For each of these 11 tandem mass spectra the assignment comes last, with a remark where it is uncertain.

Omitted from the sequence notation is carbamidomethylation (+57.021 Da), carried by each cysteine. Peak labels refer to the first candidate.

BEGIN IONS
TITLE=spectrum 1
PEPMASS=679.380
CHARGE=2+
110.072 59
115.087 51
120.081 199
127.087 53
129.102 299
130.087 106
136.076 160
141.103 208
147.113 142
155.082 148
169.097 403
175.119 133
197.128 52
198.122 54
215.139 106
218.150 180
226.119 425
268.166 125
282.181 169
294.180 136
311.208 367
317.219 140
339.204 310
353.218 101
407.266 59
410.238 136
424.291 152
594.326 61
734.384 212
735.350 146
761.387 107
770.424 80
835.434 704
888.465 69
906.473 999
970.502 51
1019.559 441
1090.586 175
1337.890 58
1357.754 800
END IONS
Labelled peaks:
- internal-GP-CO, 127.087
- y1-H2O, 129.102
- y1-NH3, 130.087
- internal-PA-CO, 141.103
- y1, 147.113
- internal-GP, 155.082
- internal-PA, 169.097
- y2, 218.150
- internal-GPA, 226.119
- b3, 268.166
- internal-PAL, 282.181
- a4, 311.208
- y3, 317.219
- b4, 339.204
- internal-PALA, 353.218
- y12²⁺, 594.326
- y7, 734.384
- y8, 835.434
- y9-H2O, 888.465
- y9, 906.473
- y10, 1019.559
- y11, 1090.586
- p, 1357.754
Best match: IGPALATGCTVVAK [0.99]
Bond coverage: 9 of 13
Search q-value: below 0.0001
Neutral mass: 1356.745 Da
Order not shown by the fragments: I1-G2, G8-V11

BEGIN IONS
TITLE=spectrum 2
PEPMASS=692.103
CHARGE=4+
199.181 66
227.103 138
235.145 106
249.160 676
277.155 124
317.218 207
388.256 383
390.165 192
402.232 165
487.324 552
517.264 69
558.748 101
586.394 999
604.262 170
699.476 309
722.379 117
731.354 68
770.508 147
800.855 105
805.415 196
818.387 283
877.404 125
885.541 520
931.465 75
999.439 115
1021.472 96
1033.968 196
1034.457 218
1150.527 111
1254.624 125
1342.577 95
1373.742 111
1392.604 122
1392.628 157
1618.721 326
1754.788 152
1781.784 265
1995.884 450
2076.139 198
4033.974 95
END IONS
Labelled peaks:
- internal-PE, 227.103
- a2, 249.160
- b2, 277.155
- y3, 317.218
- y4, 388.256
- internal-PEY, 390.165
- y5, 487.324
- y6, 586.394
- internal-PEYVD, 604.262
- y7, 699.476
- y8, 770.508
- b15-H2O²⁺, 800.855
- y9, 885.541
- b19²⁺, 1033.968
- b13, 1392.628
- b15, 1618.721
- b16, 1781.784
- b18, 1995.884
Best match: YITEGAHGNNPHTPEYVDAIVVAGIK [0.90]
Bond coverage: 11 of 25
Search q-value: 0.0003
Neutral mass: 2764.383 Da
Order not shown by the fragments: Y1-I2, T3-T13, P14-E15, G24-K26

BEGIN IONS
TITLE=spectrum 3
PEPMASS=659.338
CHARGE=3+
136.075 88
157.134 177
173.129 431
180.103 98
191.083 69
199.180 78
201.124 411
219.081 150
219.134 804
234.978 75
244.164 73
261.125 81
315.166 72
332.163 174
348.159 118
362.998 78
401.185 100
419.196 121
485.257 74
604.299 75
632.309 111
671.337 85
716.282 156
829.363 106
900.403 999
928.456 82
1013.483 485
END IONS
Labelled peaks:
- a2, 157.134
- internal-M[+15.9949]A-CO, 191.083
- y2-H2O, 201.124
- internal-M[+15.9949]A, 219.081
- y2, 219.134
- internal-IM[+15.9949], 261.125
- internal-NSI, 315.166
- internal-IM[+15.9949]A, 332.163
- internal-SIM[+15.9949], 348.159
- internal-SIM[+15.9949]A, 419.196
- b6, 671.337
- b8, 900.403
- b9, 1013.483
Best match: ALKENDNDIVNSIM[+15.9949]ALSI [0.60]
Neutral mass: 1974.992 Da

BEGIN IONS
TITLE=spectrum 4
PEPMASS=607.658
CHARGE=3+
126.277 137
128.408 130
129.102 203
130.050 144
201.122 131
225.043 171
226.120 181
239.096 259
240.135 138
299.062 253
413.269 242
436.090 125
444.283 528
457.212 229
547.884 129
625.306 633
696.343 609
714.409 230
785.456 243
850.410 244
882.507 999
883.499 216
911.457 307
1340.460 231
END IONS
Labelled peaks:
- y1-H2O, 129.102
- internal-TV, 201.122
- internal-QP, 226.120
- internal-APA, 240.135
- y4, 444.283
- b4, 457.212
- b6, 625.306
- b7, 696.343
- y7, 714.409
- y8, 785.456
- b9-H2O, 850.410
- y9, 882.507
Best match: RDNAPAAATAPAAAQPTVK [0.90]
Bond coverage: 7 of 18
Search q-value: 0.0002
Neutral mass: 1819.952 Da
Order not shown by the fragments: R1-A4, P5-A6, A8-A10, A13-Q15, P16-K19

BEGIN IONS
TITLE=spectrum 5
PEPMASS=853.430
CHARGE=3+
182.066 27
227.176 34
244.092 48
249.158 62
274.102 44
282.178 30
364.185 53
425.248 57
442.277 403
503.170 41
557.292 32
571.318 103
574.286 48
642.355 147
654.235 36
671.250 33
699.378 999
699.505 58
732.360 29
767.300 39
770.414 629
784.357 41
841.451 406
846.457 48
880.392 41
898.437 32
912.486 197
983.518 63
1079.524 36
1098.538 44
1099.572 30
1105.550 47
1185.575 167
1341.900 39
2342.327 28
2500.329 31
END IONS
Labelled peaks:
- internal-LL, 227.176
- internal-NE, 244.092
- internal-SDA, 274.102
- internal-PAL, 282.178
- internal-SIY, 364.185
- y4-NH3, 425.248
- y4, 442.277
- b5, 503.170
- y5, 571.318
- y6, 642.355
- b7-NH3, 654.235
- b7, 671.250
- y7, 699.378
- y8, 770.414
- b8, 784.357
- y9, 841.451
- b9-NH3, 880.392
- y10, 912.486
- y11, 983.518
- b11-H2O, 1079.524
- y12, 1098.538
- y13, 1185.575
Best match: DSNEGPALLSIYLSDAAAAGAEPAVR [0.99]
Bond coverage: 13 of 25
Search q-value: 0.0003
Neutral mass: 2557.268 Da
Order not shown by the fragments: D1-G5, P6-A7, L9-L13, P23-R26

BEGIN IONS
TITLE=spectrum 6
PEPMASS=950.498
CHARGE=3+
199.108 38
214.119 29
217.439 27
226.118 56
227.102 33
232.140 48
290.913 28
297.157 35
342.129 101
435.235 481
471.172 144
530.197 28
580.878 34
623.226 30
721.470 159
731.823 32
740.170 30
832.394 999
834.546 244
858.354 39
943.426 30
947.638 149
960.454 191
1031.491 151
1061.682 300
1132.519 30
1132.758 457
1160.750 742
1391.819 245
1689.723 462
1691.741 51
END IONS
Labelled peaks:
- internal-PE-CO, 199.108
- internal-NV, 214.119
- internal-QP, 226.118
- internal-PE, 227.102
- internal-AQP, 297.157
- internal-PED, 342.129
- y3, 435.235
- internal-PEDE, 471.172
- b10²⁺, 580.878
- b6, 721.470
- y7, 832.394
- b7, 834.546
- y8-NH3, 943.426
- b8, 947.638
- y8, 960.454
- y9, 1031.491
- b9, 1061.682
- a10, 1132.758
- b10, 1160.750
- y15, 1689.723
Best match: RPLILQLINVPEDESTAQPANDPYR [0.90]
Bond coverage: 9 of 24
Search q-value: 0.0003
Neutral mass: 2848.472 Da
Order not shown by the fragments: R1-Q6, P11-T16, P19-D22, P23-R25

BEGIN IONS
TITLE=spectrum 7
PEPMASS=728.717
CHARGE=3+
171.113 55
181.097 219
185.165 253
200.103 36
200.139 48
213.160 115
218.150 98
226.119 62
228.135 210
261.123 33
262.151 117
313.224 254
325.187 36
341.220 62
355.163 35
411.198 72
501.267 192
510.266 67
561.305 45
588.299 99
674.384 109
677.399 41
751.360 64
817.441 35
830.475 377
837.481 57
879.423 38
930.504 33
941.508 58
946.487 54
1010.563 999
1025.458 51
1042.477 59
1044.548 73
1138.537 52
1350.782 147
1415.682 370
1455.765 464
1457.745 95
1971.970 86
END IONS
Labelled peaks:
- a2, 185.165
- internal-AGA, 200.103
- b2, 213.160
- internal-VAG, 228.135
- a4, 313.224
- b4, 341.220
- internal-PQE, 355.163
- y4, 501.267
- y5, 588.299
- y6, 751.360
- y7, 879.423
- b18-NH3²⁺, 946.487
- y8-NH3, 1025.458
- y8, 1042.477
- y9-NH3, 1138.537
- y11, 1415.682
- y18, 1971.970
Best match: IVAGAAGTKPYIYQYSPQEK [0.90]
Bond coverage: 8 of 19
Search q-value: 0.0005
Neutral mass: 2183.129 Da
Order not shown by the fragments: I1-V2, A3-G4, A5-K9, P10-I12, P17-K20

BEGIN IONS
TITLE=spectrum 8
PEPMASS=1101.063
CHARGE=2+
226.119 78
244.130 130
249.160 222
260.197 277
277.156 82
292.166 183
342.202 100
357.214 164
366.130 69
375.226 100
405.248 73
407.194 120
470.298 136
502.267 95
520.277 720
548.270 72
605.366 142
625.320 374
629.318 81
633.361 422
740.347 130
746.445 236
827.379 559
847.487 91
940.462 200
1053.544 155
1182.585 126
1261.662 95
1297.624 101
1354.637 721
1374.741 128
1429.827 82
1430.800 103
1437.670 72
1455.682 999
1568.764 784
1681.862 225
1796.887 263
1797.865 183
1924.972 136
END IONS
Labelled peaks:
- internal-KD, 244.130
- a2, 249.160
- y2, 260.197
- b2, 277.156
- internal-YK, 292.166
- internal-DIL, 342.202
- y3-H2O, 357.214
- internal-DSY, 366.130
- y3, 375.226
- b3, 405.248
- internal-YKD, 407.194
- internal-KDIL, 470.298
- b4-H2O, 502.267
- b4, 520.277
- a5, 605.366
- y5, 625.320
- b5, 633.361
- y6, 740.347
- b6, 746.445
- y7, 827.379
- b7, 847.487
- y8, 940.462
- y9, 1053.544
- y10, 1182.585
- b11, 1261.662
- y11, 1297.624
- y12, 1354.637
- b12, 1374.741
- y13-H2O, 1437.670
- y13, 1455.682
- y14, 1568.764
- y15, 1681.862
- y16, 1796.887
- y17, 1924.972
Best match: IYKDILTGDELISDSYDLK [0.99]
Bond coverage: 15 of 18
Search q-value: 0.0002
Protein: Translationally-controlled tumor protein homolog (BJF96_g3168, A0A2J8C9B1)
Neutral mass: 2200.111 Da
Order not shown by the fragments: I1-Y2, S15-Y16, L18-K19

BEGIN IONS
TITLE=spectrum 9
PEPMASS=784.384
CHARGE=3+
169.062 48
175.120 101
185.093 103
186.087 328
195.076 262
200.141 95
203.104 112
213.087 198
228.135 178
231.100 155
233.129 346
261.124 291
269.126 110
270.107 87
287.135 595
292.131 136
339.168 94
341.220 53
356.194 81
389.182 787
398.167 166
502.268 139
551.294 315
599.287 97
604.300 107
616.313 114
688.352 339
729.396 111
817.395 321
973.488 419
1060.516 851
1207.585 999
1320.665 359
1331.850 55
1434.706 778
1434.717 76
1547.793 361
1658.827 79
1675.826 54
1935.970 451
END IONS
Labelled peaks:
- y1, 175.120
- internal-GQ, 186.087
- internal-IN-CO, 200.141
- a2, 203.104
- b2-H2O, 213.087
- internal-IN, 228.135
- b2, 231.100
- internal-PY-CO, 233.129
- internal-PY, 261.124
- internal-TGQ-H2O, 269.126
- b3-H2O, 270.107
- internal-TGQ, 287.135
- internal-YQ, 292.131
- internal-INL, 341.220
- internal-QIN, 356.194
- internal-QPY, 389.182
- b4-H2O, 398.167
- internal-PYQI, 502.268
- y5, 551.294
- y11²⁺, 604.300
- internal-PYQIN, 616.313
- y6, 688.352
- internal-PYQINL, 729.396
- y7, 817.395
- y9, 973.488
- y10, 1060.516
- y11, 1207.585
- y12, 1320.665
- y13, 1434.717
- y14, 1547.793
- y15-NH3, 1658.827
- y15, 1675.826
- y17, 1935.970
Best match: ETGQPYQINLFSGVEHGFATR [0.99]
Bond coverage: 13 of 20
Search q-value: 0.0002
Neutral mass: 2350.130 Da
Order not shown by the fragments: E1-T2, G3-Q4, P5-Y6, G13-V14, G17-T20

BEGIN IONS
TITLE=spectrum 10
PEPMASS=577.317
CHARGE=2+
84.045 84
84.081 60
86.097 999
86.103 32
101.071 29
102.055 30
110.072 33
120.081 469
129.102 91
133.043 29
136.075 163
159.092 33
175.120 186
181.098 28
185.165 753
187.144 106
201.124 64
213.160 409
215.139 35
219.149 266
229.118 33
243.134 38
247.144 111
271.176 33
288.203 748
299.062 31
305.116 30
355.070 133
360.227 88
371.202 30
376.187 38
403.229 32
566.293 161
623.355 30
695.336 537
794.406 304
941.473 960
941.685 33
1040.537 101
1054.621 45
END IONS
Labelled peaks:
- imm(E-H2O), 84.045
- imm(L/I), 86.097
- imm(E), 102.055
- imm(F), 120.081
- imm(Y), 136.075
- y1, 175.120
- a2, 185.165
- internal-VE-CO, 201.124
- b2, 213.160
- internal-VF-CO, 219.149
- internal-VE, 229.118
- internal-VF, 247.144
- y2-NH3, 271.176
- y2, 288.203
- b3, 360.227
- internal-FVE, 376.187
- y3, 403.229
- y4, 566.293
- y5, 695.336
- y6, 794.406
- y7, 941.473
- y8, 1040.537
Best match: IVFVEYDLR [0.99]
Bond coverage: 8 of 8
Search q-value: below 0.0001
Protein: NmrA-like domain-containing protein (BJF96_g9027, A0A2J8DNR3)
Neutral mass: 1152.619 Da
Order not shown by the fragments: none

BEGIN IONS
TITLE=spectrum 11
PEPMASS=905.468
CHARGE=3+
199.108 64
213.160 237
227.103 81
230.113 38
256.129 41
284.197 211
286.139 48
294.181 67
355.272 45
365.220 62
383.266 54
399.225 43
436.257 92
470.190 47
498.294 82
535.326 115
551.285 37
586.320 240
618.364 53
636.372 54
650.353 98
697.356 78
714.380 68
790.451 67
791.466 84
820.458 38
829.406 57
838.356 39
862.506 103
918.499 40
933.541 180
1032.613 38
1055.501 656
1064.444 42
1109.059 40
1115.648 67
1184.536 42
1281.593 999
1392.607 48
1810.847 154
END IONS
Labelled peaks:
- internal-PE-CO, 199.108
- b2, 213.160
- internal-PE, 227.103
- internal-TQ, 230.113
- b3, 284.197
- internal-AVD, 286.139
- internal-PPV, 294.181
- a4, 355.272
- internal-PPVA, 365.220
- b4, 383.266
- internal-LAVD, 399.225
- internal-PPVAA, 436.257
- internal-PEDQ, 470.190
- b5, 498.294
- internal-PPVAAV, 535.326
- y6, 586.320
- y7-NH3, 697.356
- y7, 714.380
- b8, 791.466
- y8, 829.406
- b9, 862.506
- b10, 933.541
- b11, 1032.613
- y10, 1055.501
- y22²⁺, 1109.059
- b12-H2O, 1115.648
- y11, 1184.536
- y12, 1281.593
Best match: VLAVDPPVAAVTATQPEPEDQPAAEAK [0.99]
Bond coverage: 14 of 26
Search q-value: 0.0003
Protein: Isochorismatase family protein family (BJF96_g991, A0AA45AQY0)
Neutral mass: 2713.382 Da
Order not shown by the fragments: V1-L2, P6-V8, T12-Q15, P18-E19, P22-K27

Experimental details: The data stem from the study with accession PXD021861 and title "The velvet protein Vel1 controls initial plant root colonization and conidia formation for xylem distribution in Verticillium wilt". The biological material was derived from Verticillium dahliae JR2. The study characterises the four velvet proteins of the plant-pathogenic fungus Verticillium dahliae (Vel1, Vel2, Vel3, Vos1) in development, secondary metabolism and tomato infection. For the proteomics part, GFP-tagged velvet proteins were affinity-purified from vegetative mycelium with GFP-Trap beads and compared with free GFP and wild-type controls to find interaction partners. Proteins were digested with trypsin. The instrument was Q Exactive HF. Where isotope peaks gave a fragment's charge, it was converted to its singly charged m/z.